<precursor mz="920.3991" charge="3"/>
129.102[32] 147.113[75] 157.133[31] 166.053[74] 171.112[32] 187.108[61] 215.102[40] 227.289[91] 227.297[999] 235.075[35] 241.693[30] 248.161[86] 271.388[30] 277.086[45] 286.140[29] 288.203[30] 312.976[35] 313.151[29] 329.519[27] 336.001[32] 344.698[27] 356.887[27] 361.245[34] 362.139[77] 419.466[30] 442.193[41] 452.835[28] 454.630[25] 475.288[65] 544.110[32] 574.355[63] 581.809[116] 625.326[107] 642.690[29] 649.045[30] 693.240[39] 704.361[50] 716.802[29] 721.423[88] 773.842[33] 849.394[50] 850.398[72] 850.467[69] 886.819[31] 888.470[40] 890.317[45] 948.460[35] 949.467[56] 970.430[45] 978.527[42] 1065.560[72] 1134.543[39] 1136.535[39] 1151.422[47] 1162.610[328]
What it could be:
  DVM[+15.9949]SDETNNEETESPSQEFVNITK, 0.99
PTMs: oxidation on M3 | Calculated monoisotopic mass: 2758.1763 Da | Precursor mass error: -0.3 ppm | Share of listed intensity explained: 41% | Backbone bonds with an ion: 15 of 23 | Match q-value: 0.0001 | Source protein: Microtubule-associated protein 1B (MAP1B, P46821) | Residues: 1141-1164 | Species: Homo sapiens | Neutral mass: 2758.175 Da | Order taken from the database: D1-V2, S4-E6, T7-E10, E11-E13
Peak annotations:
129.102[32][y1-H2O] 147.113[75][y1] 157.133[31][unknown] 166.053[74][unknown] 171.112[32][unknown] 187.108[61][a2] 215.102[40][b2] 227.289[91][unknown] 227.297[999][unknown] 235.075[35][unknown] 241.693[30][unknown] 248.161[86][y2] 271.388[30][unknown] 277.086[45][unknown] 286.140[29][unknown] 288.203[30][unknown] 312.976[35][unknown] 313.151[29][PSQ internal] 329.519[27][unknown] 336.001[32][unknown] 344.698[27][unknown] 356.887[27][unknown] 361.245[34][y3] 362.139[77][b3] 419.466[30][unknown] 442.193[41][PSQE internal] 452.835[28][unknown] 454.630[25][unknown] 475.288[65][y4] 544.110[32][unknown] 574.355[63][y5] 581.809[116][y10^2] 625.326[107][y11^2] 642.690[29][unknown] 649.045[30][unknown] 693.240[39][b6] 704.361[50][unknown] 716.802[29][unknown] 721.423[88][y6] 773.842[33][unknown] 849.394[50][unknown] 850.398[72][unknown] 850.467[69][y7] 886.819[31][unknown] 888.470[40][unknown] 890.317[45][b8-H2O] 948.460[35][unknown] 949.467[56][unknown] 970.430[45][unknown] 978.527[42][y8] 1065.560[72][y9] 1134.543[39][unknown] 1136.535[39][unknown] 1151.422[47][b10] 1162.610[328][y10]

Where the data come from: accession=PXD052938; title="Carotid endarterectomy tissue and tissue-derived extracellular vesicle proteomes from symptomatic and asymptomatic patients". Material from Homo sapiens was analysed. Peptides were generated by digestion with trypsin. Instrument = Orbitrap Exploris 480; fragmentation = HCD.